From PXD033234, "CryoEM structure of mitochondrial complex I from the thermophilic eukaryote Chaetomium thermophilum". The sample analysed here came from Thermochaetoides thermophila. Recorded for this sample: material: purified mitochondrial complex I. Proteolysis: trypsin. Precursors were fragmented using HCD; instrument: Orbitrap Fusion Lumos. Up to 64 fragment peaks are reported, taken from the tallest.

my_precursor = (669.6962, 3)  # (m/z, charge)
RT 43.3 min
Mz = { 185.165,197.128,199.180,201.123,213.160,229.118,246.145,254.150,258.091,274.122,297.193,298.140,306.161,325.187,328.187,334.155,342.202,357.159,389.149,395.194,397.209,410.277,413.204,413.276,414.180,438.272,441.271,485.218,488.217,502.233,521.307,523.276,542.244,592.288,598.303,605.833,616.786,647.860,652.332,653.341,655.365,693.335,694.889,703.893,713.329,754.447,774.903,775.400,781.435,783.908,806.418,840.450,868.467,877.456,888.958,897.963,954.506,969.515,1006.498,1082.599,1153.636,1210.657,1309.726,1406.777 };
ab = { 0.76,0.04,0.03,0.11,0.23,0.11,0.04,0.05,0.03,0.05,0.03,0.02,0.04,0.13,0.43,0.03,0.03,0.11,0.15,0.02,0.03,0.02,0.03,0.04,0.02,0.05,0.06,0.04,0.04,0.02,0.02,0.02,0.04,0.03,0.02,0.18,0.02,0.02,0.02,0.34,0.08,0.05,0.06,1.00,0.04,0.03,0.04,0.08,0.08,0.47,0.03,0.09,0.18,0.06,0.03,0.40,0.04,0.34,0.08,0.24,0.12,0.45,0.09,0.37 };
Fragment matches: y5 = 653.341, y6 = 781.435, y7 = 868.467, y8 = 969.515, y9 = 1082.599, y10 = 1153.636, y11 = 1210.657, y11^2 = 605.833, y12 = 1309.726, y12^2 = 655.365, y13 = 1406.777, y13^2 = 703.893, y14^2 = 783.908, y15^2 = 840.450, y16^2 = 897.963, y17^2 = 954.506, b2 = 213.160, b3 = 328.187, b4 = 441.271, y13-H2O^2 = 694.889, y14-H2O^2 = 774.903, y14-NH3^2 = 775.400, y16-H2O^2 = 888.958, a2 = 185.165, a4 = 413.276, int(PV) = 197.128, int(ID-CO) = 201.123, int(ID) = 229.118, int(PVG) = 254.150, int(C(+57.02)P) = 258.091, int(LC(+57.02)) = 274.122, int(PVGA) = 325.187, int(IDL) = 342.202, int(C(+57.02)PV) = 357.159, int(DLC(+57.02)) = 389.149, int(C(+57.02)PVG) = 414.180, int(PVGAL) = 438.272, int(IDLC(+57.02)) = 502.233
Best match: VIDLC(+57.02)PVGALTSKPYAFR
Confidence: high, 99%
Modified residues: carbamidomethylation on C5
Elemental formula: C92H147N23O25S
Explained intensity: 89%
From protein: NADH-ubiquinone oxidoreductase 78 kDa subunit, mitochondrial (CTHT_0005960, G0RYA1)
Residues: 234-251
Observed mass: 2006.067 Da
Termini: one end was not made by the enzyme
Order not shown by the fragments: P14-R18